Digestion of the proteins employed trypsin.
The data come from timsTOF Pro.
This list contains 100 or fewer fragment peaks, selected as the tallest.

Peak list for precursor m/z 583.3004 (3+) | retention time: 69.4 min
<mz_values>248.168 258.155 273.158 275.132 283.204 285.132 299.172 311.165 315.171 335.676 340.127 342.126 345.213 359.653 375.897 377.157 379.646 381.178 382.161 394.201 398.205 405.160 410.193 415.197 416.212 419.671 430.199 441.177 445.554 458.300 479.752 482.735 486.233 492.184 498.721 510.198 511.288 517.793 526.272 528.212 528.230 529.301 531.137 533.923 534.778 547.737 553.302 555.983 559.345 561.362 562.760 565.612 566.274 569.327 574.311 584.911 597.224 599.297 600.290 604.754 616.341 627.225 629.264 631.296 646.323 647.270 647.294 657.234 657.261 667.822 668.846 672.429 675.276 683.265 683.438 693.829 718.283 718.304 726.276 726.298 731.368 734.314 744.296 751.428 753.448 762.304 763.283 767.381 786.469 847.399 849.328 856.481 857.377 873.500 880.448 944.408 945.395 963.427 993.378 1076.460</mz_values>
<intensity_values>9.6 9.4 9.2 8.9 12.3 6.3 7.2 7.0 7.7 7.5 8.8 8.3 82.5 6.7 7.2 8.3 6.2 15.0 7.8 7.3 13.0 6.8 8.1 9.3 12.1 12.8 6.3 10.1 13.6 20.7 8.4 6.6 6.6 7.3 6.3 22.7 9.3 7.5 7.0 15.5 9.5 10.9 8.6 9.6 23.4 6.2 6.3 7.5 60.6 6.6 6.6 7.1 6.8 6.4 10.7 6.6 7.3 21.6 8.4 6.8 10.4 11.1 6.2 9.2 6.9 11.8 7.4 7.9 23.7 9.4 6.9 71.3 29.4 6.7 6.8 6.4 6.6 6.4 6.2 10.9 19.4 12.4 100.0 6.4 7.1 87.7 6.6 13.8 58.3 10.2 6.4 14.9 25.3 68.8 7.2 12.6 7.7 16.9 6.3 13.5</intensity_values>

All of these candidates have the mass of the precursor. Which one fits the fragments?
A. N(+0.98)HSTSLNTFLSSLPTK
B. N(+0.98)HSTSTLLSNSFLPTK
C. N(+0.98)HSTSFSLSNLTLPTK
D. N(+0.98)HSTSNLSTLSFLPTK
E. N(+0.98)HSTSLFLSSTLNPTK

Answer: C

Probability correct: 98%
Ions assigned:
| m/z | ion |
|---|---|
| 345.213 | y3 |
| 458.300 | y4 |
| 559.345 | y5 |
| 672.429 | y6 |
| 786.469 | y7 |
| 873.500 | y8 |
| 340.127 | b3 |
| 441.177 | b4 |
| 528.212 | b5 |
| 675.276 | b6 |
| 762.304 | b7 |
| 1076.460 | b10 |
| 856.481 | y8-17 |
| 510.198 | b5-18 |
| 657.261 | b6-18 |
| 744.296 | b7-18 |
| 857.377 | b8-18 |
| 944.408 | b9-18 |
| 945.395 | b9-17 |
| 693.829 | b13-17^2 |
| 734.314 | a7 |
| 416.212 | int SNLT |